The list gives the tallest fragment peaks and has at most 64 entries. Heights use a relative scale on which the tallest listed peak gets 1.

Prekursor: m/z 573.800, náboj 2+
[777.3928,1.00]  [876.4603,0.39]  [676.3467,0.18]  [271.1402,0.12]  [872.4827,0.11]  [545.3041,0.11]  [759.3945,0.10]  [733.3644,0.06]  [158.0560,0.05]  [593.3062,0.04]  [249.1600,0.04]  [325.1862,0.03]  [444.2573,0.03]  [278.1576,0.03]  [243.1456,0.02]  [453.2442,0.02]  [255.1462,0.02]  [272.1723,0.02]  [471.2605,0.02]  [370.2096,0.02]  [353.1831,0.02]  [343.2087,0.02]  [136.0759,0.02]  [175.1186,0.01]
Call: (+43.01)-NLVTMTTAPR
Assignment confidence: fairly high
Other candidates: n/a
Chemical formula: C47H83N15O16S
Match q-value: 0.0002
Order not shown by the fragments: none
Identified fragments: b(1) = 158.06 | y(1) = 175.12 | a(2) = 243.15 | y(2)-17 = 255.15 | b(2) = 271.14 | y(2) = 272.17 | y(3) = 343.21 | b(3)-17 = 353.18 | b(3) = 370.21 | y(4) = 444.26 | b(4)-18 = 453.24 | b(4) = 471.26 | y(5) = 545.30 | y(6) = 676.35 | y(7) = 777.39 | y(8) = 876.46

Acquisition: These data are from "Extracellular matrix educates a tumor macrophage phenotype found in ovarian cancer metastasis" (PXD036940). Material from Homo sapiens was analysed. Proteins were proteolysed with trypsin. Instrument of acquisition: Q Exactive.